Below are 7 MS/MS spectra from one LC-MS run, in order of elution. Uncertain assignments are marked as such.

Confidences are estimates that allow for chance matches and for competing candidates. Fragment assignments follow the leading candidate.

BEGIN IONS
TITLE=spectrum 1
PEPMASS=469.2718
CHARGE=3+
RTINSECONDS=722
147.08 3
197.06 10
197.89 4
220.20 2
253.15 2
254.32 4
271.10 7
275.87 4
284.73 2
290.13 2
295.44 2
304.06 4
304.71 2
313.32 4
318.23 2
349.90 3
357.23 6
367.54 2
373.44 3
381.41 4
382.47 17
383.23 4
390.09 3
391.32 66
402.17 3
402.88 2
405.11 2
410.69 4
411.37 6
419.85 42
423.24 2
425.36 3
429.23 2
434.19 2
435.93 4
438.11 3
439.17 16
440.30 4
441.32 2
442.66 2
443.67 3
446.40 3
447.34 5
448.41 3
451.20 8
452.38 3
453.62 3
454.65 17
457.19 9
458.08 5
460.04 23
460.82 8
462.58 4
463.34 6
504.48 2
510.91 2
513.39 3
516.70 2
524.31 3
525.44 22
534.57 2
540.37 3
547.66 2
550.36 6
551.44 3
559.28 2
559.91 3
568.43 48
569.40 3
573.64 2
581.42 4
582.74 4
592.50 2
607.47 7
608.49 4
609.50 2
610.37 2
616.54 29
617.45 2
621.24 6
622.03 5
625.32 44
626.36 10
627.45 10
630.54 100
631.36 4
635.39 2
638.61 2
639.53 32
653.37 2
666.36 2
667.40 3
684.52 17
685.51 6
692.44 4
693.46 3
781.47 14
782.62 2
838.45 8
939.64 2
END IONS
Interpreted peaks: {"y1": 147.08, "b2-18": 253.15, "b2": 271.10, "y3": 357.23, "y7^2+": 391.32, "y8^2+": 419.85, "y4": 513.39, "b10^2+": 525.44, "y11^2+": 568.43, "b6": 625.32, "b6 13C": 626.36, "b12^2+": 630.54, "y6": 684.52, "y6 13C": 685.51, "y7": 781.47, "y7 13C": 782.62, "y8": 838.45}
Top hit: [+57.0215]-GRPVTGPGNRPLK, probability 70%

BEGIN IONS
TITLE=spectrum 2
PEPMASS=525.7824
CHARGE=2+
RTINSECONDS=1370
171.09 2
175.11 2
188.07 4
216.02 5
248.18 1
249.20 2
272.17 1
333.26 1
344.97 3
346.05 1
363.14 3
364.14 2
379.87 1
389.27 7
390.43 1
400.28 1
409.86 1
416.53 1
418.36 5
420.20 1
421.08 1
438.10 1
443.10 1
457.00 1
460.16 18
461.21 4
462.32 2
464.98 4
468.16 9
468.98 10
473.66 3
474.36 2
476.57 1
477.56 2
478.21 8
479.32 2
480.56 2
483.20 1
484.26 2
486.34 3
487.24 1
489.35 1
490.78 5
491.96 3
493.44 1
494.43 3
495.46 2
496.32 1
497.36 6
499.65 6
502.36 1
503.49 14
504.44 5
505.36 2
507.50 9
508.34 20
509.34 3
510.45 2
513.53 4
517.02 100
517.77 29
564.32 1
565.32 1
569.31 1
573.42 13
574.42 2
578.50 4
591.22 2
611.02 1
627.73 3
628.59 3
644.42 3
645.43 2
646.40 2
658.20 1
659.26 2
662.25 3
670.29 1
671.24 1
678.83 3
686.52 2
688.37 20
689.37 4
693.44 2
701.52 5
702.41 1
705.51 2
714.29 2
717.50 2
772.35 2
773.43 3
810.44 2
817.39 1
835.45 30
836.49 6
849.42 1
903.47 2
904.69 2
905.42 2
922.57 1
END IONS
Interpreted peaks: {"a2": 188.07, "b2": 216.02, "b3": 363.14, "y3": 389.27, "y3 13C": 390.43, "y7^2+": 418.36, "b4-18 or y4": 460.16, "y8^2+": 468.98, "b4": 478.21, "b4 13C": 479.32, "prec-18^2+": 517.02, "prec-17^2+": 517.77, "y5": 573.42, "y5 13C": 574.42, "b5": 591.22, "b6": 662.25, "y6": 688.37, "y6 13C": 689.37, "y7": 835.45, "y7 13C": 836.49}
Top hit: NTFDIAGK[+57.0215]K, probability 70%

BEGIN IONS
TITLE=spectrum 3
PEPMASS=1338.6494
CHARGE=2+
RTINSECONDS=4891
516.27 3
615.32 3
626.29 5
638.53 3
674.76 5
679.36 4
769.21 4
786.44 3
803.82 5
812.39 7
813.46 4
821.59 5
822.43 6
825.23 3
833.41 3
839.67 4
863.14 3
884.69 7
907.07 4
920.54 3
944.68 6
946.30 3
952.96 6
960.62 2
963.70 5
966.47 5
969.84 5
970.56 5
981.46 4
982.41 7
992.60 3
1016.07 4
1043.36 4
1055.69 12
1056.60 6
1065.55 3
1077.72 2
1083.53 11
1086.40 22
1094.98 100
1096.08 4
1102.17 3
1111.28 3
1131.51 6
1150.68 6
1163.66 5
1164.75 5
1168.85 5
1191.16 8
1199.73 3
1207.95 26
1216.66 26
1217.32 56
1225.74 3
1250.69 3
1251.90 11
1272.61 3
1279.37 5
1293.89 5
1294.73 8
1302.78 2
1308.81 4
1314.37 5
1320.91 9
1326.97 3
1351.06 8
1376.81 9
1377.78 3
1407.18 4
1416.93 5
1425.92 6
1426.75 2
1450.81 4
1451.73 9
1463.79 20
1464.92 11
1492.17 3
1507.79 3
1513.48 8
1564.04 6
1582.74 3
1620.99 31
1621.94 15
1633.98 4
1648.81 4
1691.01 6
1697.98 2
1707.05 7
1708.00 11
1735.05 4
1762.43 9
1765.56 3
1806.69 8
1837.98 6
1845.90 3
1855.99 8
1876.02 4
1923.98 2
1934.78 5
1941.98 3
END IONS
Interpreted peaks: {"y7": 821.59, "y9": 1055.69, "y9 13C": 1056.60, "y10-18": 1150.68, "b11": 1163.66, "y10": 1168.85, "y11": 1225.74, "b12": 1250.69, "y12-18": 1308.81, "y13": 1425.92, "y13 13C": 1426.75, "b14": 1450.81, "b15": 1507.79, "b16": 1620.99, "b16 13C": 1621.94, "b17-17": 1691.01, "y16": 1707.05, "b17": 1708.00, "b18-17": 1837.98, "b19-18": 1923.98, "b19": 1941.98}
Top hit: IMPNTNAQVGHSVTGISFSNNFDPK with an M+1 precursor, probability 30%; or IMPNTNAQ[+0.9840]VGHSVTGISFSNNFDPK, probability 20%; or IMPNTNAQVGHSVTGISFSNN[+0.9840]FDPK, probability 15%; or IMPNTN[+0.9840]AQVGHSVTGISFSNNFDPK, probability 15%
The extra dalton could be deamidation or an isotope peak.

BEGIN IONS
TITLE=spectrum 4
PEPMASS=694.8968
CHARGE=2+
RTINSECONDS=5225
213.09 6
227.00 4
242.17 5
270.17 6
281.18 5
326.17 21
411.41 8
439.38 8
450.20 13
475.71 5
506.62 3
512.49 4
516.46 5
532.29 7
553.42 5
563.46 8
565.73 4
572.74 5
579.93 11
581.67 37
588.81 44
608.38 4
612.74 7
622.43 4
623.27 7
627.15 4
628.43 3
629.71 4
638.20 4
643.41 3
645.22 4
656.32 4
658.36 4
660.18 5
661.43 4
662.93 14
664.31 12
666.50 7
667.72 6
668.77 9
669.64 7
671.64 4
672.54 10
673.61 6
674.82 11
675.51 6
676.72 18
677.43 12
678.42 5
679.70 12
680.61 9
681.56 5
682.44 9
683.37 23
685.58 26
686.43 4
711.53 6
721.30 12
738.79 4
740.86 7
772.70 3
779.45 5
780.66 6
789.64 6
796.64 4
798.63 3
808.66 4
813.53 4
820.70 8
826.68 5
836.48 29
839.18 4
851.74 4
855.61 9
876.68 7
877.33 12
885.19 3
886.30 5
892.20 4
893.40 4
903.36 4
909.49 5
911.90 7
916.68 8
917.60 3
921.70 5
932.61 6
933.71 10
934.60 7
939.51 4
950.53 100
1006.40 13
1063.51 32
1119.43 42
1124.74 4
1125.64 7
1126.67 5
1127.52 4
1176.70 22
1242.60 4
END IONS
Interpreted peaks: {"b2": 213.09, "b3": 326.17, "b4": 439.38, "y4": 450.20, "b5": 553.42, "y5": 563.46, "y11-18^2+": 579.93, "y11^2+": 588.81, "y6": 664.31, "y7": 721.30, "y8": 836.48, "b9": 939.51, "y9": 950.53, "y10": 1063.51, "b11-18": 1125.64, "y11": 1176.70, "b12": 1242.60}
Top hit: IVLINN[+0.9840]GTLGM[+15.9949]VK, probability 99%

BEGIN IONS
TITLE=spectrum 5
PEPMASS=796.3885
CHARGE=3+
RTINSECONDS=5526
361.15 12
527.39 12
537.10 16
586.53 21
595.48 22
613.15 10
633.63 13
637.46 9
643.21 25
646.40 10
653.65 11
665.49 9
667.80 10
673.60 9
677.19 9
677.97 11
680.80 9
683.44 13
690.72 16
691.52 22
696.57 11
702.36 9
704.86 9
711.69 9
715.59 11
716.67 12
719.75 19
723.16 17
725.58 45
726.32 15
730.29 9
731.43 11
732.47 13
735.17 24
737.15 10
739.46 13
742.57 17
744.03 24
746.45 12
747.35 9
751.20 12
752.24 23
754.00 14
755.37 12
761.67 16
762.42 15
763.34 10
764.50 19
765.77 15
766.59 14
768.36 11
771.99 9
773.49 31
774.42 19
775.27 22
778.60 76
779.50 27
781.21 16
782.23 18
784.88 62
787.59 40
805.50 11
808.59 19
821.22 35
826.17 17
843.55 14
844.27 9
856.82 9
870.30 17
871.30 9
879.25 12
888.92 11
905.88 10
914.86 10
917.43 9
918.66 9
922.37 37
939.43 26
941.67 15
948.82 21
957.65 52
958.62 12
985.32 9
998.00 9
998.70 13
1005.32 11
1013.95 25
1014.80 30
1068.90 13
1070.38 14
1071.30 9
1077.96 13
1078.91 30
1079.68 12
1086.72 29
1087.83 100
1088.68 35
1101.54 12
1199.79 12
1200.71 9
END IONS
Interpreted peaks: {"b3": 361.15, "y5": 702.36, "y19^3+": 725.58, "y6": 773.49, "y6 13C": 774.42, "y14^2+": 821.22, "b16^2+": 843.55, "y16^2+": 922.37, "y8": 957.65, "y8 13C": 958.62, "y9": 1086.72, "y19^2+": 1087.83}
Top hit: NVFLASDPDREGEAIAW[+31.9898]HLSK, probability 80%

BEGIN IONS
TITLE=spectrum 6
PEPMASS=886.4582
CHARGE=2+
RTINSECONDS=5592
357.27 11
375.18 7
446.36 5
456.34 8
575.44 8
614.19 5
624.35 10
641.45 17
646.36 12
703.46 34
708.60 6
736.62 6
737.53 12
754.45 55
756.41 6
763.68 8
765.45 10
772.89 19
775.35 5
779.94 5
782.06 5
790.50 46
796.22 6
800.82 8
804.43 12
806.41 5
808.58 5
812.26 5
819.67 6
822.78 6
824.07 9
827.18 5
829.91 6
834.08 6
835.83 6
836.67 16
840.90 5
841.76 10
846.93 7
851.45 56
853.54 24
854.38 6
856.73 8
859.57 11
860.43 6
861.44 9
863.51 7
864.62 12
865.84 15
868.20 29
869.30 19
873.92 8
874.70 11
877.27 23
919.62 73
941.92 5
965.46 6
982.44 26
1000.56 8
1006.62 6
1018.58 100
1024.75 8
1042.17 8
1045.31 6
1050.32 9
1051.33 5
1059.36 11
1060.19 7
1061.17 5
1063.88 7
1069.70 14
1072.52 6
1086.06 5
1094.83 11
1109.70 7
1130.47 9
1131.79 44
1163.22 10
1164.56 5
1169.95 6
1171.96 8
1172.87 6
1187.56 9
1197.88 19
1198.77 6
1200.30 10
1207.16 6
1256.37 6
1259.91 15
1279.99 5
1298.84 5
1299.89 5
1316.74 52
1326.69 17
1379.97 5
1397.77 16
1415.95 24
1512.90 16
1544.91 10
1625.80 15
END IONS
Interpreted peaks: {"b3": 357.27, "y3": 375.18, "y4": 446.36, "b4": 456.34, "y5": 575.44, "b6-17": 624.35, "b6": 641.45, "y6": 646.36, "y7": 703.46, "y14^2+": 708.60, "b7-18": 736.62, "b7-17": 737.53, "b7": 754.45, "y15^2+": 772.89, "y8": 790.50, "b8-17": 836.67, "b8": 853.54, "b8 13C": 854.38, "y9": 919.62, "b9-17": 965.46, "b9": 982.44, "y10-18": 1000.56, "y10": 1018.58, "b10": 1069.70, "b11-17": 1109.70, "y11": 1131.79, "b12": 1197.88, "b12 13C": 1198.77, "y12": 1259.91, "y13": 1316.74, "b13": 1326.69, "b14": 1397.77, "y14": 1415.95, "b15": 1512.90, "y15": 1544.91, "b16": 1625.80}
Top hit: [+57.0215]-GLEVGQIVESGAEADIK, probability 80%

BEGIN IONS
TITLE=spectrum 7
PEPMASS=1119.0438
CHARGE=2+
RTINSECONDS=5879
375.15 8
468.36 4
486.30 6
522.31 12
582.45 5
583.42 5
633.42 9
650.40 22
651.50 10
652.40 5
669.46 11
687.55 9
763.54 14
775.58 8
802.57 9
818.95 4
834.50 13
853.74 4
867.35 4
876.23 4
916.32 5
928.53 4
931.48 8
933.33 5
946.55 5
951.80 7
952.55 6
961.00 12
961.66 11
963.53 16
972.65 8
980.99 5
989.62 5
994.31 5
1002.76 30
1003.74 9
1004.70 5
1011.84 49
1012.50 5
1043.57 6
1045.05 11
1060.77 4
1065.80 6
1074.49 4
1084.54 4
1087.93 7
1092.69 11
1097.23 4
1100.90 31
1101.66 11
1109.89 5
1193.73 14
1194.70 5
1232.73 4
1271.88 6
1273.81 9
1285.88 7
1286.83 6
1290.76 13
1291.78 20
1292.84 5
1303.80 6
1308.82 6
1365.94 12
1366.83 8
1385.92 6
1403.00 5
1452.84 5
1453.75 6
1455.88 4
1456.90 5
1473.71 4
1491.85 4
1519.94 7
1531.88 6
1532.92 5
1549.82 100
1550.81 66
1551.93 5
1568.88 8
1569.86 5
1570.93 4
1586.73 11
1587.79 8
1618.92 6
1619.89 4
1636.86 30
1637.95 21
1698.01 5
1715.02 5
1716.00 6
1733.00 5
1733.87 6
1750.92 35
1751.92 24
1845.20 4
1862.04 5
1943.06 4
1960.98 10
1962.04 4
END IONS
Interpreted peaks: {"y3": 375.15, "b5-18": 468.36, "b5": 486.30, "y4": 522.31, "b6-18": 582.45, "y5-17": 633.42, "y5": 650.40, "y5 13C": 651.50, "b7-18": 669.46, "b7": 687.55, "y6": 763.54, "y14^2+": 775.58, "y15^2+": 818.95, "y7": 834.50, "b10": 928.53, "y8-17": 946.55, "y18^2+": 961.00, "y8": 963.53, "y19-18^2+": 1002.76, "y19^2+": 1011.84, "b11": 1043.57, "y9": 1092.69, "y10": 1193.73, "y10 13C": 1194.70, "b13": 1273.81, "y11-18": 1290.76, "y11": 1308.82, "y13": 1452.84, "b15-18": 1455.88, "b15": 1473.71, "y14-18": 1531.88, "y14-18 13C": 1532.92, "y14": 1549.82, "y14 13C": 1550.81, "b16-18": 1568.88, "b16": 1586.73, "b16 13C": 1587.79, "y15-18": 1618.92, "y15": 1636.86, "y15 13C": 1637.95, "b17": 1715.02, "b17 13C": 1716.00, "y16-17": 1733.87, "y16": 1750.92, "y16 13C": 1751.92, "b18": 1862.04, "b19-18": 1943.06, "b19": 1960.98, "b19 13C": 1962.04}
Top hit: TLTGINSPSGDTEEAIQFVEK with an M+1 precursor, probability 90%

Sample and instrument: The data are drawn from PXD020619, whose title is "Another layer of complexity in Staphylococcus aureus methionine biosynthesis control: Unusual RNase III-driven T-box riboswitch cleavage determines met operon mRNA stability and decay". Derived from Staphylococcus aureus subsp. aureus str. Newman. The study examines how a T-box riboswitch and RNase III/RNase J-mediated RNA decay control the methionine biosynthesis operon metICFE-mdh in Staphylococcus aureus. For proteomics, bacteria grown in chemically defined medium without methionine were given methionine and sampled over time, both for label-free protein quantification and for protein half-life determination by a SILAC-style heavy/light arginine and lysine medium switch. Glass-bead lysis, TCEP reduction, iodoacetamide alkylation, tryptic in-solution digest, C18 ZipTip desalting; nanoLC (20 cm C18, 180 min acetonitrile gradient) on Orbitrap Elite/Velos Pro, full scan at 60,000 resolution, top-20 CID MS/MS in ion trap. The sample: strain: Newman; material: cells; medium: chemically defined medium without methionine; treatment: methionine addition after methionine deprivation; dose: 10 mM methionine; time: 60 min after methionine addition; method: Orbitrap Elite, label-free. Proteins were subjected to digestion with trypsin. The spectra were recorded with CID fragmentation. Low-resolution MS/MS; allow 0.5 m/z on fragment masses.